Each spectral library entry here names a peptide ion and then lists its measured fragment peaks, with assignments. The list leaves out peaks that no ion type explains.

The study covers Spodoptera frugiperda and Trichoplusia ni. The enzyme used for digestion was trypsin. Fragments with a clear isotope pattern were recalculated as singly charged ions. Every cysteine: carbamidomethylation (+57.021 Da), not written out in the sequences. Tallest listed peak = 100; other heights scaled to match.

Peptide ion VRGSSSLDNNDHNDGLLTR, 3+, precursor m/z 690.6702
175.120 2 y1
239.151 1 b2-NH3
559.355 9 y5
574.295 1 b6
641.791 1 b12^2+
674.381 6 y6
684.670 3 precursor-H2O^3+
747.813 1 b14-NH3^2+
788.430 17 y7
802.405 10 b8
916.457 2 b9
925.482 8 y8
1030.483 1 b10
1040.528 1 y9
1145.529 8 b11
2070.004 100 precursor
How sure: 0.99